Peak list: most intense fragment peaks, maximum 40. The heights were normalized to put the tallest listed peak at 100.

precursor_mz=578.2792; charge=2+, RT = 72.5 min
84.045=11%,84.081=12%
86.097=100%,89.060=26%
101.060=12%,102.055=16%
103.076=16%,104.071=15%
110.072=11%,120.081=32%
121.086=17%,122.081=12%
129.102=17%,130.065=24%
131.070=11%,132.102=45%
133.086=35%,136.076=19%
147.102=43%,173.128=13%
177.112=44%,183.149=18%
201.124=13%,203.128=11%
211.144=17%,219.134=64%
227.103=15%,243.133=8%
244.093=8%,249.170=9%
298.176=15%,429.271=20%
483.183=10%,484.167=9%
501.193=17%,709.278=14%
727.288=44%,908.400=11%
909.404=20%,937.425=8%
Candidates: {"QENEPEPLSL": 0.90}
Mods: none
Monoisotopic mass: 1154.5455 Da
Mass error: -1.5 ppm
Share of listed intensity explained: 45%
Cleavages seen: 4 of 9
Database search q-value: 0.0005
Protein match: SAM domain-containing protein SAMSN-1 (SAMSN1, Q9NSI8)
Position in protein: 311-320
Species: Homo sapiens
Residues the ladder does not order: Q1-E4, P5-E6, P7-L8
Fragment assignments: 84.045 imm(E-H2O); 86.097 imm(L/I); 102.055 imm(E); 132.102 y1; 201.124 y2-H2O; 219.134 y2; 298.176 internal PLS; 429.271 y4; 483.183 b4-H2O; 484.167 b4-NH3; 501.193 b4; 709.278 b6-H2O; 727.288 b6; 937.425 b8

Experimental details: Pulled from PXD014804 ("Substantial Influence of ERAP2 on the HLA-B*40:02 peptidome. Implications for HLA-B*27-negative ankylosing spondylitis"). The sample under study is from Homo sapiens. The spectra come from peptides that were not subjected to protease digestion. Mass spectrometer Q Exactive, fragmentation HCD.